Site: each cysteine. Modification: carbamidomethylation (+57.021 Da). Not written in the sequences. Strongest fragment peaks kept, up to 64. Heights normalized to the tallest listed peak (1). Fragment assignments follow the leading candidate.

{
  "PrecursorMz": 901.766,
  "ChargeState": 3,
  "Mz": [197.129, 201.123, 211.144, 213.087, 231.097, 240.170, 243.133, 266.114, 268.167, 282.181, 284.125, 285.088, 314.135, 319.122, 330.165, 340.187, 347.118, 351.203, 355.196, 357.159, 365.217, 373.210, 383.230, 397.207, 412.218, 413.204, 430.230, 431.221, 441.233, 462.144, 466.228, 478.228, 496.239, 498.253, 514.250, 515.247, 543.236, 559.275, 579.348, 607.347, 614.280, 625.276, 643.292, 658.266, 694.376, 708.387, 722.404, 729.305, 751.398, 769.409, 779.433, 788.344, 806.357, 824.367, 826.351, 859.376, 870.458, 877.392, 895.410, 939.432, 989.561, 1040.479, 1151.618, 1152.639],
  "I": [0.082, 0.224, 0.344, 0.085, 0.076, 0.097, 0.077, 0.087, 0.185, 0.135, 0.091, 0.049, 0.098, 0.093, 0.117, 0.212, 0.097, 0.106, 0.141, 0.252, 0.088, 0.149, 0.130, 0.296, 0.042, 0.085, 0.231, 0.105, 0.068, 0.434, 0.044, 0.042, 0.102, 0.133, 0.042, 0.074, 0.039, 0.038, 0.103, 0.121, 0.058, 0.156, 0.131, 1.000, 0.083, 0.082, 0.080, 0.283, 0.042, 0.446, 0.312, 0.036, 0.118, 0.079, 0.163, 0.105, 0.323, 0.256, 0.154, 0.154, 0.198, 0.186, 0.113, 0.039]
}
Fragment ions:
b2: 201.123
internal APV: 268.167
internal PAI: 282.181
internal DPA: 284.125
b3: 330.165
internal PLE: 340.187
y4-H2O: 355.196
internal PVC: 357.159
y4: 373.210
internal PAIT: 383.230
internal DPAI: 397.207
y5-H2O: 412.218
b4-H2O: 413.204
y5: 430.230
b4: 431.221
internal TPLE: 441.233
internal CWD: 462.144
b5-H2O: 514.250
internal PVCW: 543.236
y6: 559.275
internal PLEGPL: 607.347
b6-H2O: 643.292
internal PVCWD: 658.266
y8-H2O: 751.398
y8: 769.409
b7-H2O: 806.357
b7: 824.367
y9: 870.458
b8-H2O: 877.392
b8: 895.410
y12: 1151.618
Peptide: SLETTEYAPVCWDPAITPLEGPLSG
Assignment confidence: fairly confident, 90%
Not ruled out: none in contention
PTMs: only the fixed ones
Molecular formula: C121H183N27O41S
Monoisotopic mass: 2702.2785 Da
Matched intensity: 60%
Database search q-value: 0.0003
Precursor neutral mass: 2702.276 Da

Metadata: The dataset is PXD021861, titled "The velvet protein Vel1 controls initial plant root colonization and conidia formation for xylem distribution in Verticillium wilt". Organism(s): Verticillium dahliae JR2. Sample conditions: strain: JR2; material: mycelium; medium: potato dextrose medium; time: 72 h growth; extract: GFP-Trap affinity pull-down. Digestion: trypsin. Tandem mass spectra were obtained on Q Exactive HF. The software merged each recognised isotope cluster into one peak at charge 1.